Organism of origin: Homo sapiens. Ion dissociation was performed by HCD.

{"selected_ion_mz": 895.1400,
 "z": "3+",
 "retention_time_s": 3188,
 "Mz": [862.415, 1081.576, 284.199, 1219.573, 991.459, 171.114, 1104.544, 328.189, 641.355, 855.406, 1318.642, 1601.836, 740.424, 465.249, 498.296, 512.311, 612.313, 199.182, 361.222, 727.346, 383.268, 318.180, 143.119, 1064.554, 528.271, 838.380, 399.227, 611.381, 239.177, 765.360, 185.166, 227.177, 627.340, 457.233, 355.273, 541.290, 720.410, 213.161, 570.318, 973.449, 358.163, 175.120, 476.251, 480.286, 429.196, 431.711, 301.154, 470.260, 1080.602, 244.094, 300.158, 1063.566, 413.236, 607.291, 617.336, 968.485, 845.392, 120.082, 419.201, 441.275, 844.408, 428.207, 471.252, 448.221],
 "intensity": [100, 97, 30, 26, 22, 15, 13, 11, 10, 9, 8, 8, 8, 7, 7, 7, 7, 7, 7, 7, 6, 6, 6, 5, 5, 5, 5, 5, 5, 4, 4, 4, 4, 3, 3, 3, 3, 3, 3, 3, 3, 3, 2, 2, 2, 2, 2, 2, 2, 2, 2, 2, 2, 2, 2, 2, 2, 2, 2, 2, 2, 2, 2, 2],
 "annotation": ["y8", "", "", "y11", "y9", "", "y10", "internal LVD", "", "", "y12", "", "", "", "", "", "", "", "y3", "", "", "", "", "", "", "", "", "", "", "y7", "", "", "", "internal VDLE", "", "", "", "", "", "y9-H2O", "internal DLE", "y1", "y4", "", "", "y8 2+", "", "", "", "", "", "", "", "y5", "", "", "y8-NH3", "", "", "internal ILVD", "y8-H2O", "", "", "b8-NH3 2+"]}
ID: [+42.0106]-ASSHKYVPRAILVDLEPGTMDSVR (0.90)
PTMs: acetylation on the N-terminus; Calculated mass: 2682.3799 Da; From protein: Tubulin beta-3 chain (TUBB3, Q13509); Protein's organism: Homo sapiens; Neutral mass: 2682.398 Da; Residues the ladder does not order: A1-L12, G18-T19, S22-V23